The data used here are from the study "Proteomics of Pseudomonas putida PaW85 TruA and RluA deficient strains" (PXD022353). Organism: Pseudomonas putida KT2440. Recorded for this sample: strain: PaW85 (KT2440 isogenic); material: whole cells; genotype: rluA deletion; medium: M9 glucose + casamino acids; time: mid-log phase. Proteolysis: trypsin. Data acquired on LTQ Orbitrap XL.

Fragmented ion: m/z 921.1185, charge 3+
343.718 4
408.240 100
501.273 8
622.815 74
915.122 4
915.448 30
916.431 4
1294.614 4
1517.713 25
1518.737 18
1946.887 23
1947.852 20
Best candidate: SREALQESLSAVMDNEADELELRR (confidence 60%); alternatively other (confidence 40%)
Measured neutral mass: 2760.334 Da
Ion assignments: 343.72: y5^2; 408.24: y6^2; 501.27: y8^2; 622.82: y10^2; 915.12: prec-18^3; 915.45: prec-17^3; 916.43: b17^2; 1517.71: b14; 1946.89: b18